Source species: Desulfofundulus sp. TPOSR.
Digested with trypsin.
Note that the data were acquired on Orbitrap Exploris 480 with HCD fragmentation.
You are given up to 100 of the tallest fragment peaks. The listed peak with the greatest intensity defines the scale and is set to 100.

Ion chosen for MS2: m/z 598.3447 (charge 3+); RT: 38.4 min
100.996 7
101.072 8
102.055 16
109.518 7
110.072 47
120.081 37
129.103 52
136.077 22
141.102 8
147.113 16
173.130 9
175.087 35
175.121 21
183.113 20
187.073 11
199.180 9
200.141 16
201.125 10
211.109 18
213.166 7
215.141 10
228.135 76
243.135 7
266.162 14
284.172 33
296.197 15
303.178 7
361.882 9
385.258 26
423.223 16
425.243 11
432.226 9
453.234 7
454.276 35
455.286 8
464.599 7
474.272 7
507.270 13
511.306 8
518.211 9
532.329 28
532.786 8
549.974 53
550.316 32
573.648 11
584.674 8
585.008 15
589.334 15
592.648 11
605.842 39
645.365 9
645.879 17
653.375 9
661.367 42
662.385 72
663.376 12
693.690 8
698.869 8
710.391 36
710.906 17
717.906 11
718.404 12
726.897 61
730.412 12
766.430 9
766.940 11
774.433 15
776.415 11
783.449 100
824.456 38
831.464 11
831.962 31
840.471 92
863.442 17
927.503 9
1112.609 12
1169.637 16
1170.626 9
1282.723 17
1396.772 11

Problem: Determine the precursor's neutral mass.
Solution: First m/z − 1.00728, then × 3: 1792.012 Da.

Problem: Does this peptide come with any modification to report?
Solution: No, there is none to report.

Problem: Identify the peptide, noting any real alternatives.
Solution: INLEIVTRVWDGIHK
Conf.: 99%
Alternative assignments: nothing close

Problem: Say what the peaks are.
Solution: 783.449 -> b_7; 840.471 -> y_14++; 228.135 -> b_2; 662.385 -> y_11++; 726.897 -> y_12++; 129.103 -> y_1-H2O; 110.072 -> imm H; 661.367 -> b_11-H2O++; 605.842 -> y_10++; 454.276 -> y_4; 284.172 -> y_2; 831.962 -> y_14-NH3++; 183.113 -> internal-VT-H2O; 211.109 -> b_2-NH3; 147.113 -> y_1; 102.055 -> imm E; 200.141 -> a_2; 774.433 -> y_13-H2O++; 266.162 -> y_2-H2O; 718.404 -> y_12-H2O++ 13C; 831.464 -> y_14-H2O++; 1396.772 -> b_12; 717.906 -> y_12-H2O++; 201.125 -> internal-VT; 215.141 -> internal-LE-CO; 766.430 -> b_7-NH3; 173.130 -> internal-VT-CO; 653.375 -> y_11-H2O++; 455.286 -> internal-LEIV; 698.869 -> b_12++; 511.306 -> b_9-NH3++; 453.234 -> b_4-NH3; 243.135 -> internal-LE

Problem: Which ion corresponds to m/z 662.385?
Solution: m/z 662.385 represents y_11++, namely the last 11 residues (IVTRVWDGIHK), charge 2+.

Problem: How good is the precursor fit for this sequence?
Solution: Expected m/z 598.3405; deviation +7.1 ppm.

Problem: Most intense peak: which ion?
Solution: That peak, m/z 783.449, is b_7: the first 7 residues (INLEIVT), charge 1+.

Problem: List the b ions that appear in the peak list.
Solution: b2, b7 and b12.